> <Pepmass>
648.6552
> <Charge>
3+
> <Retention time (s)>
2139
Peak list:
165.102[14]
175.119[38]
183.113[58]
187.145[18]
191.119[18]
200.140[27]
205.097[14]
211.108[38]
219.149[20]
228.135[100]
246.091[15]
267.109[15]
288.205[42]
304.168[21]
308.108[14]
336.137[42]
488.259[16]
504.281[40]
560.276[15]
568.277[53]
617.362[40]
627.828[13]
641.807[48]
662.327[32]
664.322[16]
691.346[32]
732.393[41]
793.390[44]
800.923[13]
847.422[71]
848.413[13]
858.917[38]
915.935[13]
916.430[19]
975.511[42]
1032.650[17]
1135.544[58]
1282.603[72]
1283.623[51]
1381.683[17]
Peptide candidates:
  LNMGFVFC[Carbamidomethyl]KDDLSEIR | high
PTMs: carbamidomethylation on C8
Chemical formula: C85H134N22O26S2
Calculated monoisotopic mass: 1942.9281 Da
Error: +8.1 ppm
Share of listed intensity explained: 79%
Cleavages seen: 13 of 15
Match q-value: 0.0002
Neutral mass: 1942.944 Da
Peaks accounted for:
mz,ion
228.135,b(2)
1282.603,y(10)
847.422,y(7)
1135.544,y(9)
568.277,y(9)++
641.807,y(10)++
793.390,y(13)++
975.511,y(8)
336.137,internal MGF
288.205,y(2)
732.393,y(6)
504.281,y(4)
617.362,y(5)
211.108,b(2)-NH3
858.917,y(14)++
175.119,y(1)
691.346,y(11)++
662.327,b(6)
200.140,a(2)
304.168,internal GFV
916.430,y(15)++ 13C
1381.683,y(11)
488.259,y(8)++
246.091,internal NM
308.108,internal FC[Carbamidomethyl]
205.097,internal GF
915.935,y(15)++

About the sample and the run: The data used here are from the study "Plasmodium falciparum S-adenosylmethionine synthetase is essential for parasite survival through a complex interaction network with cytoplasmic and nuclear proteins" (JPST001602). The sample: organism: Plasmodium falciparum; strain: NF54; extract: streptavidin pull-down of biotinylated proteins; method: nanoLC-MS/MS Orbitrap Exploris 480 DDA positive mode. The sample was digested using trypsin. Precursors were fragmented using HCD.